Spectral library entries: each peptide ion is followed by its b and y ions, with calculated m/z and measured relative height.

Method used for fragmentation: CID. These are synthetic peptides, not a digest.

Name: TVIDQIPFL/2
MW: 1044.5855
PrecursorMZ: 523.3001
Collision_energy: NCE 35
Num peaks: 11
201.123 40 b2+
279.170 40 y2+
314.207 20 b3+
376.223 999 y3+
489.307 160 y4+
557.293 140 b5+
670.377 899 b6+
732.393 40 y6+
767.430 50 b7+
845.477 50 y7+
914.498 190 b8+

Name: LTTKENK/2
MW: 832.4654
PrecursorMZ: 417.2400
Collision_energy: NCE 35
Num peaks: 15
147.113 88 y1+
215.139 294 b2+
261.156 970 y2+
287.166 29 b5++
310.174 206 y5++
316.187 118 b3+
344.187 29 b6++
360.698 999 y6++
390.198 852 y3+
444.282 118 b4+
518.293 147 y4+
573.324 793 b5+
619.341 940 y5+
687.367 176 b6+
720.389 206 y6+

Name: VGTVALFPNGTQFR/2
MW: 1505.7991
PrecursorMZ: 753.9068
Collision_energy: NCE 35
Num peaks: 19
322.187 20 y2+
357.213 10 b4+
410.209 40 y7++
428.250 30 b5+
450.246 20 y3+
541.334 100 b6+
551.294 10 y4+
575.804 20 y10++
608.315 20 y5+
625.338 30 y11++
688.403 220 b7+
722.358 30 y6+
819.411 999 y7+
966.479 639 y8+
1057.568 10 b11+
1079.563 220 y9+
1150.600 130 y10+
1185.626 20 b12+
1332.695 10 b13+

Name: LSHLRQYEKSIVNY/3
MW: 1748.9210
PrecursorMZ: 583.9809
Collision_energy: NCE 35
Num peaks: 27
182.081 50 y1+
296.124 100 y2+
304.187 10 b5++
338.182 40 b3+
368.217 40 b6++
395.193 30 y3+
426.727 60 y7++
449.748 50 b7++
451.266 180 b4+
508.277 200 y4+
514.270 130 b8++
572.288 260 y9++
578.317 40 b9++
607.367 30 b5+
621.833 50 b10++
650.338 90 y10++
678.375 120 b11++
706.880 220 y11++
723.404 40 y6+
727.909 879 b12++
735.426 50 b6+
775.410 290 y12++
784.931 999 b13++
818.926 290 y13++
852.446 30 y7+
898.489 20 b7+
1027.532 40 b8+

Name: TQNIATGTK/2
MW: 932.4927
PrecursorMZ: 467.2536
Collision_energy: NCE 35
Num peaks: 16
147.113 105 y1+
230.114 438 b2+
248.160 53 y2+
305.182 88 y3+
344.156 105 b3+
352.701 70 y7++
406.230 123 y4+
416.730 228 y8++
457.241 333 b4+
477.267 333 y5+
528.278 88 b5+
590.351 263 y6+
629.325 53 b6+
686.347 35 b7+
704.394 999 y7+
787.394 53 b8+

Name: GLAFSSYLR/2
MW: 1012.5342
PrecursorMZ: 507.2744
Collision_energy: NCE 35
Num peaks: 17
171.113 230 b2+
175.119 50 y1+
242.150 390 b3+
288.203 110 y2+
386.703 40 y6++
389.218 340 b4+
422.222 250 y7++
451.266 140 y3+
476.250 200 b5+
478.764 10 y8++
538.298 380 y4+
563.282 90 b6+
625.330 999 y5+
726.346 60 b7+
772.399 819 y6+
839.430 90 b8+
843.436 789 y7+

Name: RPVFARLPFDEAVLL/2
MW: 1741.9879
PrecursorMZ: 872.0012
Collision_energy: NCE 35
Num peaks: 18
500.298 10 b4+
542.824 40 b9++
571.335 50 b5+
600.338 999 b10++
622.356 10 y11++
659.361 20 y6+
664.859 80 b11++
700.378 110 b12++
727.436 80 b6+
749.912 230 b13++
793.951 30 y14++
806.429 280 y7+
840.520 50 b7+
1172.667 10 y10+
1243.704 20 y11+
1390.773 10 y12+
1489.841 20 y13+
1586.894 80 y14+

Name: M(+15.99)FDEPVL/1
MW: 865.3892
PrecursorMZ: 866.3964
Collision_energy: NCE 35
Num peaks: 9
295.111 100 b2+
328.223 220 y3+
410.138 140 b3+
457.266 60 y4+
539.181 999 b4+
572.293 40 y5+
636.233 50 b5+
719.361 10 y6+
735.302 789 b6+